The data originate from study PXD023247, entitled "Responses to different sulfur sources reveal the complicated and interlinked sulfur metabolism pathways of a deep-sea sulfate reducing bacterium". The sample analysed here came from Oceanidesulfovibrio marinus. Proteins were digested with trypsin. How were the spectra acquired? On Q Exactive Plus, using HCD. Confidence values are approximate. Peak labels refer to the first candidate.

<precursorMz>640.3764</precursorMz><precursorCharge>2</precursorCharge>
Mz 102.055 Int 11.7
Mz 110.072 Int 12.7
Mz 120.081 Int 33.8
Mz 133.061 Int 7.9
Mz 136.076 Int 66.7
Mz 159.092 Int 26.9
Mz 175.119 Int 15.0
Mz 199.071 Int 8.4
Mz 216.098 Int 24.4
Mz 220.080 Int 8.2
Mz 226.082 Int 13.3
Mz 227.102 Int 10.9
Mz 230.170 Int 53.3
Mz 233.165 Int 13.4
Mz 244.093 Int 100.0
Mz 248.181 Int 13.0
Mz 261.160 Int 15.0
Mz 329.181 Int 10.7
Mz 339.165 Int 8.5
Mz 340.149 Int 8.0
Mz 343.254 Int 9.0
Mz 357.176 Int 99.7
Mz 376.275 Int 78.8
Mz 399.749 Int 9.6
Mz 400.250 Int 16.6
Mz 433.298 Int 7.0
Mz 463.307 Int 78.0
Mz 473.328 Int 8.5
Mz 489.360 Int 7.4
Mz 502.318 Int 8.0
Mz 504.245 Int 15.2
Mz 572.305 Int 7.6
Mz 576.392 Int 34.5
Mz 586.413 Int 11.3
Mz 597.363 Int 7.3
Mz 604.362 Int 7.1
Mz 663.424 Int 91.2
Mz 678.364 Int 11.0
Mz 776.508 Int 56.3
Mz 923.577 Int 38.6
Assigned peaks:
- 376.275: y1 +K[TMT6plex]
- 463.307: y2 +S
- 576.392: y3 +L
- 663.424: y4 +S
- 776.508: y5 +L
- 923.577: y6 +F
- 244.093: b2 +NE
- 357.176: b3 +L
- 504.245: b4 +F
- 226.082: b2-H2O
- 339.165: b3-H2O
- 340.149: b3-NH3
- 216.098: a2
- 329.181: a3
- 233.165: internal LF-CO
- 261.160: internal LF
- 102.055: immonium E
- 120.081: immonium F
- 230.170: whole tag
Peptide candidates: {"NELFLSLSK[TMT6plex]": "very strong"}
Formula: C56[13C]4H99N12[15N]O17; Share of listed intensity explained: 74%; Backbone bonds with an ion: 7 of 8; Residues whose order the peaks leave open: N1-E2